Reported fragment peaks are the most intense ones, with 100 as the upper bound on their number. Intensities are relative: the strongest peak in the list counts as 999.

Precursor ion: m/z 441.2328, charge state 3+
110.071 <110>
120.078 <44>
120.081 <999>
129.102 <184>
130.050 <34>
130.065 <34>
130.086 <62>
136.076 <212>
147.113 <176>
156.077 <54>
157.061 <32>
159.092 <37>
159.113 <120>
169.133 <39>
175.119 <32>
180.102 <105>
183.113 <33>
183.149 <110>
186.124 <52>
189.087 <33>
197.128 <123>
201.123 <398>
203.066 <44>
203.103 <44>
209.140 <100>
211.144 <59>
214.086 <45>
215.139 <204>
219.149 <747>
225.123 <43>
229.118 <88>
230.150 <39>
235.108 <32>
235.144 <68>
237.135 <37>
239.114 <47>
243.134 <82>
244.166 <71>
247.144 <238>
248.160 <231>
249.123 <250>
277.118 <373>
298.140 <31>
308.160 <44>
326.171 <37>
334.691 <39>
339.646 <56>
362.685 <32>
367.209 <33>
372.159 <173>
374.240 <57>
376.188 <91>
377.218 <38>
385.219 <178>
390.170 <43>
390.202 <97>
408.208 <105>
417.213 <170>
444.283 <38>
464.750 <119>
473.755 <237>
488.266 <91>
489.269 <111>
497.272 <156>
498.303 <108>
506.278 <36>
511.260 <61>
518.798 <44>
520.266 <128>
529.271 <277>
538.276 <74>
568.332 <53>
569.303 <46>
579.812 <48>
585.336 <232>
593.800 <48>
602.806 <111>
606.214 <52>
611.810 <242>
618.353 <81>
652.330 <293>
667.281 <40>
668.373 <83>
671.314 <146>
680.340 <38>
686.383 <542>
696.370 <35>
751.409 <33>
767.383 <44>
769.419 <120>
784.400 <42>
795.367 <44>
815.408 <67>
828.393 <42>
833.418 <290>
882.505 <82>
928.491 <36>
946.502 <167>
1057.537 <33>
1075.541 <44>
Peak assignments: 147.113 is y1, 248.160 is y2, 385.219 is y3, 498.303 is y4, 585.336 is y5, 686.383 is y6, 833.418 is y7, 417.213 is y7^2+, 946.502 is y8, 473.755 is y8^2+, 1075.541 is y9, 538.276 is y9^2+, 611.810 is y10^2+, 247.144 is b2, 376.188 is b3, 489.269 is b4, 129.102 is y1-H2O, 130.086 is y1-NH3, 230.150 is y2-H2O, 367.209 is y3-H2O, 668.373 is y6-H2O, 334.691 is y6-H2O^2+, 769.419 is y7-CH4SO, 815.408 is y7-H2O, 408.208 is y7-H2O^2+, 882.505 is y8-CH4SO, 928.491 is y8-H2O, 464.750 is y8-H2O^2+, 1057.537 is y9-H2O, 506.278 is y9-CH4SO^2+, 529.271 is y9-H2O^2+, 579.812 is y10-CH4SO^2+, 602.806 is y10-H2O^2+, 219.149 is a2, 183.113 is int(SL-H2O), 189.087 is int(TS), 201.123 is int(SL), 215.139 is int(EL-CO), 225.123 is int(EL-H2O), 239.114 is int(HT), 243.134 is int(EL), 249.123 is int(FE-CO), 277.118 is int(FE), 372.159 is int(ELM[Oxidation]-H2O), 390.170 is int(ELM[Oxidation]), 390.202 is int(FEL), 110.071 is immonium H, 120.081 is immonium F
Match: VFELM[Oxidation]TSLHTK, 0.99
Modified residues: oxidation on M5 | Monoisotopic mass: 1320.6748 Da | Error: +1.4 ppm | Share of listed intensity explained: 70% | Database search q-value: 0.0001 | From protein: Proteasome activator complex subunit 1 (PSME1, Q06323) | Observed mass: 1320.677 Da | Order not shown by the fragments: none

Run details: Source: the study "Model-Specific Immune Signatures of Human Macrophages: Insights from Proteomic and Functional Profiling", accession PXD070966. The biological source of the sample is Homo sapiens. The sample: material: PBMC-derived macrophages; treatment: IFN-gamma; dose: 10 ng/mL; time: 48 h; medium: RPMI-1640 with 5% human serum and M-CSF. The digesting enzyme was trypsin. MS instrument: Orbitrap Exploris 480 | fragmentation: HCD.